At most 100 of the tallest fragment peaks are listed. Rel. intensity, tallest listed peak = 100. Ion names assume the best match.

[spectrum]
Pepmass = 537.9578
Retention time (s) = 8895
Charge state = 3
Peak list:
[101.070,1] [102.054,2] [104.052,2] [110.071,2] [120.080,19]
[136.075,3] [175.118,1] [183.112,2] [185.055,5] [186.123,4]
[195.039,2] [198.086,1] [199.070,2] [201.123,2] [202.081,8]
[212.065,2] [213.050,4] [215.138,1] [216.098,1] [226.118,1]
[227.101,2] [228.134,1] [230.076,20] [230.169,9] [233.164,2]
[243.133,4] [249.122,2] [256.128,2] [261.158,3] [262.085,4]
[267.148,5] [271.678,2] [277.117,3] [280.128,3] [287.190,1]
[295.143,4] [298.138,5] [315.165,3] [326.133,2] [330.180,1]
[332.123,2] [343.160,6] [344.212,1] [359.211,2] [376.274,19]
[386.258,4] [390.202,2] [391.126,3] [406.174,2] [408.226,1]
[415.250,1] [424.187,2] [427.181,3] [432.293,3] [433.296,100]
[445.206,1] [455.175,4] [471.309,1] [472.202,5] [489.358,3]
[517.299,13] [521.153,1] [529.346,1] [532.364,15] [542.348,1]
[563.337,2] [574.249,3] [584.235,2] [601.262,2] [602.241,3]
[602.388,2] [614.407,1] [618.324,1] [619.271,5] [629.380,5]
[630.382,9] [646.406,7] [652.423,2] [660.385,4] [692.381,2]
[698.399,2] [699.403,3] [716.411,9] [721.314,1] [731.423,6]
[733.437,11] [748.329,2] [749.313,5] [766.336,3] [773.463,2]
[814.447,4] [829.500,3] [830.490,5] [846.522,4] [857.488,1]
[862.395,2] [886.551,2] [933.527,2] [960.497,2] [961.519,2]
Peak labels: 376.274 (y1), 433.296 (y2), 532.364 (y3), 646.406 (y4), 733.437 (y5), 846.522 (y6), 230.076 (b2), 343.160 (b3), 472.202 (b4), 619.271 (b5), 766.336 (b6), 629.380 (y4-NH3), 716.411 (y5-NH3), 829.500 (y6-NH3), 415.250 (y6-NH3^2+), 212.065 (b2-H2O), 213.050 (b2-NH3), 326.133 (b3-NH3), 455.175 (b4-NH3), 601.262 (b5-H2O), 602.241 (b5-NH3), 748.329 (b6-H2O), 749.313 (b6-NH3), 862.395 (b7-NH3), 202.081 (a2), 315.165 (a3), 183.112 (int(LS-H2O)), 201.123 (int(LS)), 215.138 (int(LE-CO)), 228.134 (int(NL)), 233.164 (int(FL-CO)), 243.133 (int(LE)), 249.122 (int(EF-CO)), 261.158 (int(FL)), 267.148 (int(FF-CO)), 277.117 (int(EF)), 295.143 (int(FF)), 390.202 (int(LEF)), 406.174 (int(EFF-H2O)), 408.226 (int(FFL)), 424.187 (int(EFF)), 102.054 (E immonium), 120.080 (F immonium), 230.169 (cleaved tag)
Candidate: DNLEFFLSNVGK[TMT6plex]
Chance of being right: 99%
Modified residues: a TMT 6/10/11-plex tag on K12
Molecular formula: C71[13C]4H115N16[15N]O22
Theoretical neutral mass: 1610.8507 Da
Error: +0.5 ppm
Explained intensity: 68%
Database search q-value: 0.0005
Protein match: Fatty acid synthase (FASN, A0ABI7YDG3)
Species: Felis catus

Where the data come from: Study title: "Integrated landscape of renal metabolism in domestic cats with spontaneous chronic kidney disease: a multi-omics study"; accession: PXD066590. Source species: Felis catus. The sample: material: kidney cortex. Proteins were cut into peptides with trypsin. MS/MS acquired on Orbitrap Fusion Lumos.